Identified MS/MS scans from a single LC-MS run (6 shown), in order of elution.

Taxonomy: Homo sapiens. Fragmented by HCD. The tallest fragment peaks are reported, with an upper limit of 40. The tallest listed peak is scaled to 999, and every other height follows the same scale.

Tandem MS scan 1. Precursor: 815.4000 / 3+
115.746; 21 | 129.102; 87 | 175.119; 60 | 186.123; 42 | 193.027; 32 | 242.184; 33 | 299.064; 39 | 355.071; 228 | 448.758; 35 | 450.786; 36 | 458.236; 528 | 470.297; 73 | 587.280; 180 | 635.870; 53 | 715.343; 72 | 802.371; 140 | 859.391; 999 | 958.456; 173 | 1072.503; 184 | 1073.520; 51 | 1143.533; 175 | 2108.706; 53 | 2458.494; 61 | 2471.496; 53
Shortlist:
1) LKEVSSQESNAQANVGSQEPADR (confidence 90%)
Peak annotations: y8 = 859.391, y4 = 458.236, y10 = 1072.503, y5 = 587.280, y11 = 1143.533, y9 = 958.456, y7 = 802.371, b4 = 470.297, y6 = 715.343, y1 = 175.119, b2 = 242.184

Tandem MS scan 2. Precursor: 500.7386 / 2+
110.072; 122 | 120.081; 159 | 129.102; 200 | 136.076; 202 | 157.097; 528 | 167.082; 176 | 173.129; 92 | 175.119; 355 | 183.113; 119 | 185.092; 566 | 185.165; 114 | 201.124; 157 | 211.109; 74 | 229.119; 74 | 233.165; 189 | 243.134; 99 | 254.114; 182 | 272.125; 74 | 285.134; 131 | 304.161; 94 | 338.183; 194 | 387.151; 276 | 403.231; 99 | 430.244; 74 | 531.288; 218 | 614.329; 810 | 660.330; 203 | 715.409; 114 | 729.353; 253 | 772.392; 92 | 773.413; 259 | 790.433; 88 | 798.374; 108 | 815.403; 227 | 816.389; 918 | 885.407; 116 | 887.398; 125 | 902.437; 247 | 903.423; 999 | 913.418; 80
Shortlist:
1) PSSN[Deamidated]LYYR (confidence 99%)
Peak annotations: y7 = 903.423, y6 = 816.389, y4 = 614.329, b2 = 185.092, a2 = 157.097, y1 = 175.119, b4 = 387.151, y5 = 729.353, immonium Y = 136.076, y2 = 338.183, b3-H2O = 254.114, b2-H2O = 167.082, int. N[Deamidated]L-CO = 201.124, y7-H2O = 885.407, y6-H2O = 798.374, int. N[Deamidated]L = 229.119, b3 = 272.125

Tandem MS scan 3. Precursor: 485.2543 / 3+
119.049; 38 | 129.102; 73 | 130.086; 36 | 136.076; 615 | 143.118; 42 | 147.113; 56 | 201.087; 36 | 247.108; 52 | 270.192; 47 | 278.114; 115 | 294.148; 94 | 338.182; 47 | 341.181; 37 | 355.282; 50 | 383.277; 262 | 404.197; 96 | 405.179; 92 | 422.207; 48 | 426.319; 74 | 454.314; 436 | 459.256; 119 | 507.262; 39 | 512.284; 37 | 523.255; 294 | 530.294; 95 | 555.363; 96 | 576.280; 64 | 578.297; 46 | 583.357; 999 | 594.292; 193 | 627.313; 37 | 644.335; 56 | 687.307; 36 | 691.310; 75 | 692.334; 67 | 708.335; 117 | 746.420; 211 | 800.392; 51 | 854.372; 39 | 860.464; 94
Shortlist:
1) RLLAEYNATQM[Oxidation]K (confidence 99%)
Peak annotations: b5 = 583.357, immonium Y = 136.076, b4 = 454.314, y4 = 523.255, b3 = 383.277, b6 = 746.420, y5 = 594.292, y4-CH4SO = 459.256, y6 = 708.335, int. YN = 278.114, a5 = 555.363, y3-H2O = 404.197, y5-CH4SO = 530.294, b7 = 860.464, y2 = 294.148, y3-NH3 = 405.179, y6-NH3 = 691.310, a4 = 426.319, y1-H2O = 129.102, y5-H2O = 576.280, y1 = 147.113, y6-CH4SO = 644.335, a3 = 355.282, y3 = 422.207, b2 = 270.192, y7-NH3 = 854.372, y1-NH3 = 130.086, int. AE = 201.087

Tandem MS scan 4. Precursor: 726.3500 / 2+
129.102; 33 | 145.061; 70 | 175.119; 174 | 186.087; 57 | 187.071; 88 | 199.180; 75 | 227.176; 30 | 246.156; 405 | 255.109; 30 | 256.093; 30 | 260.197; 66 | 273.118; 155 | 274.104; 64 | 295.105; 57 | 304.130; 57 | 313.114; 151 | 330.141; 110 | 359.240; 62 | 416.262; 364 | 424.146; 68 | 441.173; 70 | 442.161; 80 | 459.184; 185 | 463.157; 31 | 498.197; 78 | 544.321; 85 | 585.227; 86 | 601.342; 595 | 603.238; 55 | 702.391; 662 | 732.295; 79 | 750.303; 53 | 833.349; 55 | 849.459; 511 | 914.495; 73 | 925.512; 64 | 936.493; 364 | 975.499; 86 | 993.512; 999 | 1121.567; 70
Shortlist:
1) ADSGQGSFTGQGIAR (confidence 99%)
Peak annotations: y10 = 993.512, y7 = 702.391, y6 = 601.342, y8 = 849.459, y2 = 246.156, y4 = 416.262, y9 = 936.493, b5 = 459.184, y1 = 175.119, int. SGQ = 273.118, b4-H2O = 313.114, int. SGQG = 330.141, b2 = 187.071, y10-H2O = 975.499, b7-H2O = 585.227, y5 = 544.321, b5-NH3 = 442.161, b8-H2O = 732.295, b6-H2O = 498.197, b5-H2O = 441.173, y11 = 1121.567, int. SG = 145.061, b3 = 274.104, y3 = 359.240, int. GQ = 186.087, b9-H2O = 833.349, b7 = 603.238, b8 = 750.303, b3-H2O = 256.093, int. SGQ-H2O = 255.109

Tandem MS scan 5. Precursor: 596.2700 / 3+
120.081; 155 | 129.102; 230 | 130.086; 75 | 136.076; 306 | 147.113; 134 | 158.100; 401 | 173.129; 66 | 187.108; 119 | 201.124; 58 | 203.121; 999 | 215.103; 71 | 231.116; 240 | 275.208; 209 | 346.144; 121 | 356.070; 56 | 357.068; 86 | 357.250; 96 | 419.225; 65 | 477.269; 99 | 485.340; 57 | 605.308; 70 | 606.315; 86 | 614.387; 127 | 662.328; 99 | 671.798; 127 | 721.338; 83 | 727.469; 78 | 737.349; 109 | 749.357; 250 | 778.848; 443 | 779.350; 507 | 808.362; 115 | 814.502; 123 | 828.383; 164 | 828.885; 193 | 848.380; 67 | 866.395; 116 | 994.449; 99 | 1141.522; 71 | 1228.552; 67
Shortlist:
1) MVDVNSFQEMESDKK (confidence 99%)
Peak annotations: a2 = 203.121, y13++ M+1 = 779.350, y13++ = 778.848, b2 = 231.116, y1-H2O = 129.102, y2 = 275.208, y14++ M+1 = 828.885, y14++ = 828.383, immonium F = 120.081, y1 = 147.113, y11++ = 671.798, b3 = 346.144, y3-NH3++ = 187.108, y7 = 866.395, y6 = 737.349, y8 = 994.449, y4 = 477.269, y5 = 606.315, y12++ = 721.338, y1-NH3 = 130.086, int. VD = 215.103, y9 = 1141.522, y10 = 1228.552, y7-H2O = 848.380

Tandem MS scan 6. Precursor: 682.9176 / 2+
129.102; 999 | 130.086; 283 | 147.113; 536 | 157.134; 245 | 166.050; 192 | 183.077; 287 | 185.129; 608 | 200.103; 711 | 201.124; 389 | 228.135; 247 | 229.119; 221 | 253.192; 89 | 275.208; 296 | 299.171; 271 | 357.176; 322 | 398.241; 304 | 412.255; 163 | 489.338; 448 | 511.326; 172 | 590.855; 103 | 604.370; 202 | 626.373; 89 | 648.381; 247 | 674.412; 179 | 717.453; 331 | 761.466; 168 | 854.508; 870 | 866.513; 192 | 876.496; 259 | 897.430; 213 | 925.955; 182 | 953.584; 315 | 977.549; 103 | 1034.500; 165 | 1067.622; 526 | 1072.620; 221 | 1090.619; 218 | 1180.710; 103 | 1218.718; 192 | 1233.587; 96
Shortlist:
1) IAINVHLDTLKK (confidence 99%)
Peak annotations: y1-H2O = 129.102, y7 = 854.508, b2 = 185.129, y1 = 147.113, y9 = 1067.622, y4 = 489.338, int. LD-CO = 201.124, y6 = 717.453, y8 = 953.584, int. AINV = 398.241, y2 = 275.208, y1-NH3 = 130.086, int. AIN = 299.171, b8 = 876.496, int. IN = 228.135, b6 = 648.381, a2 = 157.134, b10-H2O = 1072.620, int. LD = 229.119, b10 = 1090.619, y5 = 604.370, b11 = 1218.718, parent-NH3++ = 674.412, b5 = 511.326, b7 = 761.466, b4 = 412.255, y10 = 1180.710, y10++ = 590.855, b9 = 977.549, y11++ = 626.373